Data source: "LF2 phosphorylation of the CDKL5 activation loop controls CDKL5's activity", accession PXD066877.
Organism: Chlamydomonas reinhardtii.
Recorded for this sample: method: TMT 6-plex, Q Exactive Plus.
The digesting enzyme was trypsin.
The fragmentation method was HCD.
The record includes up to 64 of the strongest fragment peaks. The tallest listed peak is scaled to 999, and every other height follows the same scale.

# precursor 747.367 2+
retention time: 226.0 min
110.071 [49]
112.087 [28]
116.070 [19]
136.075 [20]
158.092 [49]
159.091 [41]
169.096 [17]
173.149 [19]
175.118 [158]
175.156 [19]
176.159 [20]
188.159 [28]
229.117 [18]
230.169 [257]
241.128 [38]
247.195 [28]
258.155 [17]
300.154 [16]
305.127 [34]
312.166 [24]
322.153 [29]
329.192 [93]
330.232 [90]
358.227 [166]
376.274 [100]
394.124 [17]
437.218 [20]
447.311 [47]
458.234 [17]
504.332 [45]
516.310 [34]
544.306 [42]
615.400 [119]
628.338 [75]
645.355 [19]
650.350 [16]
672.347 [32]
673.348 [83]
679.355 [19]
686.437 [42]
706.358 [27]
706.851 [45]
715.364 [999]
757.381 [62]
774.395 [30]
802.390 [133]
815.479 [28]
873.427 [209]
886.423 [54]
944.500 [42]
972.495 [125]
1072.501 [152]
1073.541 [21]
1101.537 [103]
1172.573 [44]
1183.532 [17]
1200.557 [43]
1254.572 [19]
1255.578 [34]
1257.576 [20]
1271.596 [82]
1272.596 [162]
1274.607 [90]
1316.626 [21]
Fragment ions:
175.118: y1 +R
322.153: y2 +M[+15.9949]
358.227: b1 +[+229.1629]-Q
544.306: b2 +W
673.348: b3 +E
802.390: b4 +E
873.427: b5 +A
972.495: b6 +V
1101.537: b7 +E
1172.573: b8 +A
158.092: y1-NH3
258.155: y2-CH4SO
305.127: y2-NH3
329.192: y3-CH4SO
458.234: y4-CH4SO
628.338: y6-CH4SO
757.381: y7-CH4SO
886.423: y8-CH4SO
1072.501: y9-CH4SO
330.232: a1
516.310: a2
645.355: a3
774.395: a4
944.500: a6
1073.541: a7
715.364: prec-CH4SO^2
300.154: int. EAV
112.087: immonium R-NH3
159.091: immonium W
230.169: cleaved tag
Candidate sequences:
- [+229.1629]-QWEEAVEAM[+15.9949]R: 0.99
Mods: a TMT 6/10/11-plex tag on the N-terminus and oxidation on M9; Elemental formula: C61[13C]4H101N16[15N]O21S; Calculated monoisotopic mass: 1492.7183 Da; Backbone bonds with an ion: 9 of 9; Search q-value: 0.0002